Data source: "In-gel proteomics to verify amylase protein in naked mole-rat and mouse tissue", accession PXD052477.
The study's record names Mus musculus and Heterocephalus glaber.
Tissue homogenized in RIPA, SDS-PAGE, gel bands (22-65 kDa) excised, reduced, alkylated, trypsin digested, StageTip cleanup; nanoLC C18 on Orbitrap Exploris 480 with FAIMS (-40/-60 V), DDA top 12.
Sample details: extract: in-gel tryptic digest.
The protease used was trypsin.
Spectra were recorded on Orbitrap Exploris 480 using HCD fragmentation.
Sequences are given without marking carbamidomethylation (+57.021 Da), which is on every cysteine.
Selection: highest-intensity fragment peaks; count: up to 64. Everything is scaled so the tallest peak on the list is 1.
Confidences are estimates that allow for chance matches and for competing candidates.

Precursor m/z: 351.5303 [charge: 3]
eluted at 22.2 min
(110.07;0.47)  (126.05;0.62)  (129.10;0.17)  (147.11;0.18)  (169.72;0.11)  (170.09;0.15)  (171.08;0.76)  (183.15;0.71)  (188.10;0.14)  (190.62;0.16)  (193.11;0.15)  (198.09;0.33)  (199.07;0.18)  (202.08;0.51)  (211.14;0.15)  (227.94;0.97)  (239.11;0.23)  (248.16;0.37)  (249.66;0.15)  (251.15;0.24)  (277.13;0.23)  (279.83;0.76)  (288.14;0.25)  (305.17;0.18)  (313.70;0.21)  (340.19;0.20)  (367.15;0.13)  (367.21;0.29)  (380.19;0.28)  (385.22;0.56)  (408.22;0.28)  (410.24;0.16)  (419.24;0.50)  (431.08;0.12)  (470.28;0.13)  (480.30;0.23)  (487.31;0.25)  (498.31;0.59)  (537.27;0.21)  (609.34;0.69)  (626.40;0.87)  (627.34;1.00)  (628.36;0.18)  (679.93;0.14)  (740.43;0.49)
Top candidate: QSPIELHTK
Certainty: firm, 99%
Could also be: n/a
Molecular formula: C46H77N13O15; Calculated mass: 1051.5662 Da; Intensity explained: 63%; Observed mass: 1051.569 Da; Residues whose order the peaks leave open: Q1-S2
Annotation: 110.07 [imm. H]; 129.10 [y1-H2O]; 147.11 [y1]; 183.15 [PI-CO internal]; 188.10 [a2]; 193.11 [y3++]; 198.09 [b2-H2O]; 199.07 [b2-NH3]; 211.14 [PI internal]; 239.11 [HT internal]; 248.16 [y2]; 249.66 [y4++]; 251.15 [LH internal]; 279.83 [y7+++]; 305.17 [y5-H2O++]; 340.19 [PIE internal]; 367.21 [y3-H2O]; 380.19 [ELH internal]; 385.22 [y3]; 408.22 [b4-H2O]; 410.24 [y7-H2O++]; 419.24 [y7++]; 480.30 [y4-H2O]; 498.31 [y4]; 537.27 [b5-H2O]; 609.34 [y5-H2O]; 627.34 [y5]; 740.43 [y6]